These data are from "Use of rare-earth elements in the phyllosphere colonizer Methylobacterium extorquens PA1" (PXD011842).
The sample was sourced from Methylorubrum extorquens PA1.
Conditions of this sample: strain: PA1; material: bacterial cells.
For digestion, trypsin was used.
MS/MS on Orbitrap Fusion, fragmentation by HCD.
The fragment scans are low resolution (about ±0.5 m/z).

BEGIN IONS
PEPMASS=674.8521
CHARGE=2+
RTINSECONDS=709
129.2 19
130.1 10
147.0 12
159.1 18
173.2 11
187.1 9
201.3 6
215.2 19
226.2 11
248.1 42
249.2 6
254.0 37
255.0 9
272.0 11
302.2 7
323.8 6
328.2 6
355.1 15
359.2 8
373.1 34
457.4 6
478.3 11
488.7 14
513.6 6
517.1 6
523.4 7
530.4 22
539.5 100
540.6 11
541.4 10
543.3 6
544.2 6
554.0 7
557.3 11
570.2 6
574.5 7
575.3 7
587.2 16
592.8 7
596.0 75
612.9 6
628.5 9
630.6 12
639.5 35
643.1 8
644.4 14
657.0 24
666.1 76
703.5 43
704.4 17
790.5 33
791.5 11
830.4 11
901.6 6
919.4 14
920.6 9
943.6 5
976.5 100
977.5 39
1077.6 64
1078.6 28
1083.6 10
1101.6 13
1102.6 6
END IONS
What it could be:
1) ASLTGESPKTETK: 0.99
Mods: none | Chemical formula: C56H97N15O23 | Precursor mass error: +1.1 ppm
Fragment matches:
mz,ion
147.0,y1
159.1,b2
248.1,y2
272.0,b3
355.1,b4-H2O
359.2,y3-H2O
373.1,b4
478.3,y4
488.7,y9^2
530.4,y10-H2O^2
539.5,y10^2
596.0,y11^2
639.5,y12^2
666.1,prec-H2O^2
703.5,y6
704.4,y6 iso1
790.5,y7
791.5,y7 iso1
901.6,y8-H2O
919.4,y8
920.6,y8 iso1
976.5,y9
977.5,y9 iso1
1077.6,y10
1078.6,y10 iso1
1083.6,b11-H2O
1101.6,b11
1102.6,b11 iso1